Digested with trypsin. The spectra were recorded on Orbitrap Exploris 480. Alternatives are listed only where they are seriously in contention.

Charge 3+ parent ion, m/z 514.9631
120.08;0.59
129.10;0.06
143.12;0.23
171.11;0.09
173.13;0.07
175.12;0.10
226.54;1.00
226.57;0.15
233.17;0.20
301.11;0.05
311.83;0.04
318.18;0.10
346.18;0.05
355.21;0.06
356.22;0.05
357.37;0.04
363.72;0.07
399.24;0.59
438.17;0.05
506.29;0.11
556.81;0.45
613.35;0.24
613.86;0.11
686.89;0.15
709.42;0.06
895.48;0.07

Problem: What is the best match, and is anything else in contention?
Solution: GLFITVDAPQLGRR (99%)

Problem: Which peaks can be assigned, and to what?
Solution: 175.12 y1, 363.72 y6^2+, 399.24 y7^2+, 506.29 y9^2+, 556.81 y10^2+, 686.89 y12^2+, 171.11 b2, 318.18 b3, 709.42 y6-NH3, 355.21 y6-NH3^2+, 895.48 y8-NH3, 143.12 a2, 120.08 imm(F)